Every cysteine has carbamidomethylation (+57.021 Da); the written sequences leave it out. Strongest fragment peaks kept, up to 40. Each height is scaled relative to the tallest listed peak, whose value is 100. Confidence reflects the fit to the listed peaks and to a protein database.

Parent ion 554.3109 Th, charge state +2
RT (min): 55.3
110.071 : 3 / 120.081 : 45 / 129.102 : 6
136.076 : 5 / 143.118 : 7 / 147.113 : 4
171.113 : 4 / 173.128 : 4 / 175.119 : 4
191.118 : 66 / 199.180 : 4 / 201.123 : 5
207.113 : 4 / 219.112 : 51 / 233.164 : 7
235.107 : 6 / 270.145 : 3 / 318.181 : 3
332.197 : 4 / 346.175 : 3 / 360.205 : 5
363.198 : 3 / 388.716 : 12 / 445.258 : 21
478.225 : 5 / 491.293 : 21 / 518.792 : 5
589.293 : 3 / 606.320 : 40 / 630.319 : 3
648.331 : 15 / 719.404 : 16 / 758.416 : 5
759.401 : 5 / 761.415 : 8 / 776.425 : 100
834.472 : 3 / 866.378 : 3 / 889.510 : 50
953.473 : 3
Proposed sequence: AFLGIDSTRK (confident, 99%)
Formula: C49H82N14O15 | Theoretical neutral mass: 1106.6084 Da | Share of listed intensity explained: 83% | Protein: Retinal-specific phospholipid-transporting ATPase ABCA4 (ABCA4, F1MWM0) | Organism: Bos taurus | Measured neutral mass: 1106.607 Da | Order taken from the database: S7-R9
Fragment annotation: 147.113 -> y1+, 491.293 -> y4+, 606.320 -> y5+, 719.404 -> y6+, 360.205 -> y6++, 776.425 -> y7+, 388.716 -> y7++, 889.510 -> y8+, 445.258 -> y8++, 518.792 -> y9++, 219.112 -> b2+, 332.197 -> b3+, 129.102 -> y1-H2O+, 589.293 -> y5-NH3+, 758.416 -> y7-H2O+, 759.401 -> y7-NH3+, 191.118 -> a2+, 143.118 -> int. LG-CO, 171.113 -> int. LG, 318.181 -> int. FLG, 120.081 -> imm. F

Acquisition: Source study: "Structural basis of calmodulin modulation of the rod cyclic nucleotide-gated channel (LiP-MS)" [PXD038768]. Organism: Bos taurus. The protein sample was treated with trypsin for digestion. Setup: Orbitrap Exploris 480, HCD.